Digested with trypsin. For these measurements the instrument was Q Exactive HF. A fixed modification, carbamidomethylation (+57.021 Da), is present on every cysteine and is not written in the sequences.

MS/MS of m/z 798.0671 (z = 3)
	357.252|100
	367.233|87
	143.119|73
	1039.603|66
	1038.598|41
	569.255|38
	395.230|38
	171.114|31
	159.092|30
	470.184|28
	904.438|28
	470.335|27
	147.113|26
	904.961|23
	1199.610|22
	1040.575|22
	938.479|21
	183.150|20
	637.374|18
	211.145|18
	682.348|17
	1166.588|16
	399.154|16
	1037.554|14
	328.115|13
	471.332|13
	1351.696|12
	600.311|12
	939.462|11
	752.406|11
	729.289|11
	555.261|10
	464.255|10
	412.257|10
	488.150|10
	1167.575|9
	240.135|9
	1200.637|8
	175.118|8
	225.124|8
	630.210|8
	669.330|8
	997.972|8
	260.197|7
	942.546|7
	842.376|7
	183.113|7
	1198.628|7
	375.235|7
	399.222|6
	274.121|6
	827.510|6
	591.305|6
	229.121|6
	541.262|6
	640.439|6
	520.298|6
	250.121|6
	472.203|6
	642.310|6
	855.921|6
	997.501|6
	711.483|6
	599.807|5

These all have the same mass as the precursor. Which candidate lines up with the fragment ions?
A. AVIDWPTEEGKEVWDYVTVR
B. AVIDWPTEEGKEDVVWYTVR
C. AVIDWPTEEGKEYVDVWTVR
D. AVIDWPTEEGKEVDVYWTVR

Chosen: A (AVIDWPTEEGKEVWDYVTVR).

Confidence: 99%
Fragment assignments:
143.12 a2+
171.11 b2+
159.09 imm(W)
904.44 y15++
938.48 y7+
637.37 y5+
682.35 b6+
1166.59 y9+
1037.55 y8+
1351.70 y11+
752.41 y6+
175.12 y1+
669.33 b12-H2O++
375.24 y3+
399.22 b4+
642.31 internal PTEEGK
855.92 y14++
997.50 y16++